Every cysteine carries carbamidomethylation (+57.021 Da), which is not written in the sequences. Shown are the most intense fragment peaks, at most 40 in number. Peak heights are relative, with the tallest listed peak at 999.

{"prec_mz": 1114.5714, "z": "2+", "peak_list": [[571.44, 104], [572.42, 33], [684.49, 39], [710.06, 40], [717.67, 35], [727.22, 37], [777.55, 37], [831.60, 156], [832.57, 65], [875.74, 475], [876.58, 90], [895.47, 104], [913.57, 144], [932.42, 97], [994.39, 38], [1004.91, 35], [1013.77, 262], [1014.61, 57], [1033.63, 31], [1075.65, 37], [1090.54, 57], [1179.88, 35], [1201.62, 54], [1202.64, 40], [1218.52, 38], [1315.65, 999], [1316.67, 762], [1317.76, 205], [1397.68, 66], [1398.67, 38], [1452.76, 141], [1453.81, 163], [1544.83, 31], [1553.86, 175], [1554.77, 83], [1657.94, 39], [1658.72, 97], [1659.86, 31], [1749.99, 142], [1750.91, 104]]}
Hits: {"SDYLPVTHPQGSDFLPVLSR": "99%"}
Elemental formula: C101H154N26O31
Cleavages seen: 11 of 19
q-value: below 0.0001
Protein: Stabilizer of axonemal microtubules 4 (Saxo4, Q148A4)
Position in protein: 240-259
Order taken from the database: S1-D2, P5-V6, P9-Q10, S12-D13, P16-R20
Peak assignments:
571.44 → y5
572.42 → y5 M+1
684.49 → y6
727.22 → y13(2+)
777.55 → y14(2+)
831.60 → y7
832.57 → y7 M+1
875.74 → y16(2+)
895.47 → b8-18
913.57 → b8
932.42 → y17(2+)
1013.77 → y18(2+)
1033.63 → y9
1090.54 → y10
1201.62 → y11-17
1202.64 → y11-17 M+1
1315.65 → y12
1316.67 → y12 M+1
1397.68 → b13
1398.67 → b13 M+1
1452.76 → y13
1544.83 → b14
1553.86 → y14
1554.77 → y14 M+1
1657.94 → b15
1749.99 → y16
1750.91 → y16 M+1

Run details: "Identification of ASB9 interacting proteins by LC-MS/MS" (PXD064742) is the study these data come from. In terms of species, the sample is from Mus musculus. Recorded for this sample: material: testis lysate; treatment: immunoprecipitation with anti-ASB9 antibody; extract: ASB9 immunoprecipitate, in-gel digest. Digestion enzyme: trypsin. Instrument for these spectra: LTQ Orbitrap Velos. Fragment m/z values are accurate only to about 0.5.